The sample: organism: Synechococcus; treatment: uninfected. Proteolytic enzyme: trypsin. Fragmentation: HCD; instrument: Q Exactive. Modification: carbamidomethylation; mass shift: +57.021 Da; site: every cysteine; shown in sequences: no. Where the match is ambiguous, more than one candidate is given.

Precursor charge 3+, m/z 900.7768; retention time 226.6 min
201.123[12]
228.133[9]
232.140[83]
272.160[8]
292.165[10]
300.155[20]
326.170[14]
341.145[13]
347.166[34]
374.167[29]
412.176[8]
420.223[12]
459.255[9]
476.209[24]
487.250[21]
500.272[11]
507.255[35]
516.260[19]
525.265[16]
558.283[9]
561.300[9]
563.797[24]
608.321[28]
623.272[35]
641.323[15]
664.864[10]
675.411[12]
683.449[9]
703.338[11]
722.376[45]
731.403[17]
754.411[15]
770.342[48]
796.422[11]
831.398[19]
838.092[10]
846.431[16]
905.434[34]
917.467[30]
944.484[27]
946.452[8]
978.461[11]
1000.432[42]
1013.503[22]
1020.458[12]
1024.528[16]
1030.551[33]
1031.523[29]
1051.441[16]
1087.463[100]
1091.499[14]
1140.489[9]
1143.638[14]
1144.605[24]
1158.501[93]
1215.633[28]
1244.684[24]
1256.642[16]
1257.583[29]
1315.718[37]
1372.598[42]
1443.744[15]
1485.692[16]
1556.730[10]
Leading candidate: AGYKPGEQISLALDVASTEFFEN[+0.9840]GR
Estimated confidence: confident
Modified residues: deamidation on N23; Molecular formula: C120H182N30O41; Calculated monoisotopic mass: 2699.3079 Da; Backbone bonds with an ion: 17 of 24; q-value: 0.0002; Observed mass: 2699.309 Da
Annotated peaks:
201.123	int. IS
232.140	y2
272.160	int. SLA
292.165	int. YK
300.155	int. ALD
347.166	y3
420.223	b4
476.209	y4
507.255	b10-H2O²⁺
516.260	b10²⁺
525.265	int. PGEQI
563.797	b11-H2O²⁺
608.321	b12²⁺
623.272	y5
664.864	b13²⁺
703.338	b7
722.376	b14²⁺
770.342	y6
831.398	b8
944.484	b9
1000.432	y8
1013.503	b10-H2O
1031.523	b10
1087.463	y9
1140.489	y10-H2O
1144.605	b11
1158.501	y10
1215.633	b12
1257.583	y11
1372.598	y12
1443.744	b14
1485.692	y13
1556.730	y14